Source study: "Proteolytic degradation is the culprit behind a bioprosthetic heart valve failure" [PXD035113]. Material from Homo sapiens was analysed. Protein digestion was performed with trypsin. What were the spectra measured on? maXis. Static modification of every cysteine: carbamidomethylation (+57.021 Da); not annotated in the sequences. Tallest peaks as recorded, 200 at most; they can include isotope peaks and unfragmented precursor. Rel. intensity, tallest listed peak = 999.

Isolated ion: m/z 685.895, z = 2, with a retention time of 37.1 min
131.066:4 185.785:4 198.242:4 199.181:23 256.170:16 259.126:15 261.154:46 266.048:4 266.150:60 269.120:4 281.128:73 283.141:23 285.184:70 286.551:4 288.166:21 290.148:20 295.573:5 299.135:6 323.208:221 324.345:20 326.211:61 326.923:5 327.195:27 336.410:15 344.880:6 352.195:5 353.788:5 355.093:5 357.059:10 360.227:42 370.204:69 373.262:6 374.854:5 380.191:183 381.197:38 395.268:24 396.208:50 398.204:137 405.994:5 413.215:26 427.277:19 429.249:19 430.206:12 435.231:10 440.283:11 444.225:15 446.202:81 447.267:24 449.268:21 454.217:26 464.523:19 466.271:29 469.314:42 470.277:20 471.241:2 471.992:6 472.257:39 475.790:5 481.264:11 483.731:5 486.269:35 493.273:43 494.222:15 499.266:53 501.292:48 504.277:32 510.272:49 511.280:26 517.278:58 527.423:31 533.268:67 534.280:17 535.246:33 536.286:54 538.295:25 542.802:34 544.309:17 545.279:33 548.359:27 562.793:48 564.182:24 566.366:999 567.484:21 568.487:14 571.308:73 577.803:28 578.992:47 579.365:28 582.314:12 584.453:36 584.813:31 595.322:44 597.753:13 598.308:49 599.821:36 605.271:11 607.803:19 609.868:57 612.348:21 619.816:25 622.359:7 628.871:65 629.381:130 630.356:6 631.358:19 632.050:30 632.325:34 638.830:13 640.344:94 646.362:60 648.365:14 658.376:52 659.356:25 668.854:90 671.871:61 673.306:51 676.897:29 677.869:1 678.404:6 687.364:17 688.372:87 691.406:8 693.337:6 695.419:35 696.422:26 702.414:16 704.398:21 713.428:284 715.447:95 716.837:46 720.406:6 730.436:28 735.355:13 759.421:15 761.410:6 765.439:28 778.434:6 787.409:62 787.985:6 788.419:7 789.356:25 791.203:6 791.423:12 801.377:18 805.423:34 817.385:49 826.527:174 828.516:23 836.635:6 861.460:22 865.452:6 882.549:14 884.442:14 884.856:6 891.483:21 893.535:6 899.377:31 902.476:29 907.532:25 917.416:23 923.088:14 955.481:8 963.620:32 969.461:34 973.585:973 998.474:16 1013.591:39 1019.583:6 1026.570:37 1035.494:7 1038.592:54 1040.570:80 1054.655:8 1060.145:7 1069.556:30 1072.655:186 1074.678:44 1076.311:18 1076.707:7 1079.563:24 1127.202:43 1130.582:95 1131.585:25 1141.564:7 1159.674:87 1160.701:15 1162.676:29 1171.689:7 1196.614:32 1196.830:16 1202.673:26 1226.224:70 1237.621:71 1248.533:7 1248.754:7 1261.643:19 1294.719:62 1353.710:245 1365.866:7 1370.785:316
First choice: GGPSVFLFPPKPK
Conf.: confident
Other contenders: none
Theoretical neutral mass: 1369.7758 Da
Bond coverage: 8 of 12
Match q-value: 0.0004
Neutral mass: 1369.775 Da
Residues whose order the peaks leave open: P10-K13
Marked peaks:
* 469.314 = y4
* 566.366 = y5
* 713.428 = y6
* 826.527 = y7
* 973.585 = y8
* 1072.655 = y9
* 1159.674 = y10
* 628.871 = y11++
* 299.135 = b4
* 398.204 = b5
* 545.279 = b6
* 805.423 = b8
* 902.476 = b9
* 281.128 = b4-H2O
* 380.191 = b5-H2O
* 640.344 = b7-H2O
* 787.409 = b8-H2O
* 517.278 = a6
* 676.897 = prec-H2O++
* 1370.785 = prec
* 323.208 = int PPK
* 360.227 = int VFL
* 470.277 = int FPPK
* 544.309 = int PSVFL
* 381.197 = b5-H2O 13C
* 788.419 = b8-H2O 13C